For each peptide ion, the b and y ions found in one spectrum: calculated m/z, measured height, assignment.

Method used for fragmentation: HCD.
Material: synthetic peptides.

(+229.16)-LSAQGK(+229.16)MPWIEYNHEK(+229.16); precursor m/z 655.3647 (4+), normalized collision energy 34
321.69	60	y3(2+)
343.25	10	b1
376.28	52	y1
378.71	18	y4(2+)
430.29	4	b2
460.25	22	y5(2+)
501.32	6	b3
505.32	72	y2
522.33	36	b6(2+)
524.77	8	y6(2+)
581.31	6	y7(2+)
587.85	100	b7(2+)
629.38	8	b4
636.38	16	b8(2+)
642.38	42	y3
645.02	2	y11(3+)
705.38	8	b14(3+)
706.71	2	y13(3+)
722.87	6	y9(2+)
729.42	58	b9(2+)
748.39	12	b15(3+)
756.42	20	y4
759.40	8	y15(3+)
785.96	30	b10(2+)
850.48	52	b11(2+)
919.48	8	y5
932.02	12	b12(2+)
989.04	22	b13(2+)
1048.53	6	y6
1174.70	2	b7

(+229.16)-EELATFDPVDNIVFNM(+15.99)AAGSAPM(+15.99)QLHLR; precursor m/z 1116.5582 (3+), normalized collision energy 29
175.12	12	y1
288.20	7	y2
359.21	4	b1
425.26	14	y3
455.75	2	y7(2+)
488.26	6	b2
538.35	4	y4
598.81	2	y11(2+)
601.34	9	b3
666.40	3	y5
672.38	17	b4
764.87	4	y14(2+)
773.42	19	b5
838.41	4	y15(2+)
887.94	2	y16(2+)
910.49	24	y7
920.49	20	b6
981.53	11	y8
1035.52	100	b7
1068.56	10	y9
1125.58	28	y10
1196.62	14	y11
1231.64	11	b9
1267.66	14	y12
1346.67	13	b10
1414.69	4	y13
1460.71	16	b11
1528.74	6	y14
1530.74	4	b26(2+)
1573.79	12	b12
1672.86	10	b13
1675.80	6	y15
1774.87	3	y16

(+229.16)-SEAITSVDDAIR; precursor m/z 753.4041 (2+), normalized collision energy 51
175.12	100	y1
288.20	10	y2
317.20	33	b1
359.24	58	y3
446.24	88	b2
474.27	24	y4
517.28	92	b3
630.37	31	b4
688.36	2	y6
731.41	12	b5
818.45	6	b6
1060.56	1	y10

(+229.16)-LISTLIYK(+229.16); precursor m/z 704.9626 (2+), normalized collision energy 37
343.25	100	b1
376.28	49	y1
456.34	53	b2
539.34	75	y2
543.37	25	b3
644.42	38	b4
652.42	43	y3
757.50	56	b5
765.51	24	y4
866.55	22	y5
870.59	48	b6
953.59	63	y6
1033.65	14	b7
1066.67	47	y7

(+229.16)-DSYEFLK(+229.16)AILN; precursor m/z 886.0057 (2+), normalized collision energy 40
133.06	4	y1
246.14	3	y2
345.20	54	b1
432.23	31	b2
595.29	21	b3
671.38	100	b7(2+)
706.89	87	b8(2+)
724.34	62	b4
763.44	31	b9(2+)
787.52	6	y5
819.98	10	b10(2+)
871.40	42	b5
900.61	2	y6
984.49	22	b6
1047.68	2	y7
1341.75	2	b7

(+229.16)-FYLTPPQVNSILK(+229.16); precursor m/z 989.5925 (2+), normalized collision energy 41
376.28	45	y1
377.24	88	b1
489.36	34	y2
540.30	100	b2
564.35	1	y8(2+)
602.44	10	y3
612.88	6	y9(2+)
653.39	59	b3
689.48	14	y4
754.43	36	b4
803.52	18	y5
902.59	11	y6
1030.65	4	y7
1076.60	4	b7
1127.70	14	y8
1224.75	22	y9
1325.80	2	y10

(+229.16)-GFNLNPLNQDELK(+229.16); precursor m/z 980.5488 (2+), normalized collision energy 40
287.19	34	b1
376.28	47	y1
434.26	33	b2
489.36	25	y2
548.30	100	b3
618.40	29	y3
661.39	33	b4
733.43	10	y4
775.43	68	b5
861.49	6	y5
872.48	8	b6
975.53	9	y6
985.57	4	b7
1088.61	2	y7
1099.61	5	b8
1185.67	13	y8
1299.71	1	y9
1342.70	2	b10

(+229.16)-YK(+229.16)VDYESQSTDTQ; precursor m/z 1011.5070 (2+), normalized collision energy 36
147.08	83	y1
248.12	86	y2
363.15	7	y3
393.23	28	b1
464.20	3	y4
551.23	3	y5
628.85	100	b6(2+)
672.37	55	b7(2+)
736.40	72	b8(2+)
750.49	38	b2
779.91	38	b9(2+)
830.44	7	b10(2+)
849.56	14	b3
887.95	79	b11(2+)
938.47	7	b12(2+)
964.59	69	b4
1127.65	14	b5
1256.69	24	b6
1343.72	10	b7
1471.78	7	b8

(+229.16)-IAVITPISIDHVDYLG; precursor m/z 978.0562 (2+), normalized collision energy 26
343.25	5	b1
414.29	6	b2
513.36	9	b3
626.44	17	b4
695.42	42	b11(2+)
703.34	7	y6
727.49	16	b5
744.95	49	b12(2+)
802.47	66	b13(2+)
818.37	7	y7
884.00	88	b14(2+)
937.63	4	b7
940.54	100	b15(2+)
1018.48	2	y9
1024.66	4	b8
1137.74	2	b9
1228.62	4	y11
1252.77	12	b10
1329.67	4	y12
1442.75	3	y13

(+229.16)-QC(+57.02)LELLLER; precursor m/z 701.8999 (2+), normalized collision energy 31
175.12	100	y1
358.23	38	b1
417.25	6	y3
518.26	9	b2
631.34	9	b3
643.41	60	y5
760.39	90	b4
772.46	10	y6
873.47	94	b5
885.54	24	y7
986.55	84	b6
1045.57	67	y8
1099.64	43	b7
1228.68	75	b8

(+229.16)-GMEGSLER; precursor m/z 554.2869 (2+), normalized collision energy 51
175.12	100	y1
287.19	31	b1
304.16	7	y2
417.25	5	y3
418.23	31	b2
504.28	3	y4
547.27	36	b3
561.30	16	y5
604.30	55	b4
690.34	4	y6
691.33	29	b5
821.38	1	y7

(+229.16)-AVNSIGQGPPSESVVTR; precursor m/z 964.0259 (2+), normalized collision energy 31
175.12	50	y1
276.17	17	y2
301.21	83	b1
400.28	83	b2
514.32	50	b3
561.34	50	y5
601.35	67	b4
714.43	100	b5
771.46	50	b6
899.51	83	b7
956.54	83	b8
971.52	67	y9
1028.54	83	y10
1156.60	17	y11
1213.62	83	y12
1527.78	17	y15

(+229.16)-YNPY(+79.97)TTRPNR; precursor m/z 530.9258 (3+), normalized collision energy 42
175.12	32	y1
271.66	6	y4(2+)
289.16	3	y2
322.19	5	y5(2+)
372.71	7	y6(2+)
386.21	40	y3
393.23	24	b1
494.22	3	y7(2+)
507.28	100	b2
542.32	1	y4
542.75	21	y8(2+)
599.77	12	y9(2+)
603.28	3	b7(2+)
604.33	3	b3
708.83	7	b9(2+)
744.41	2	y6
847.36	2	b4
1049.45	2	b6
1084.49	5	y8
1198.54	1	y9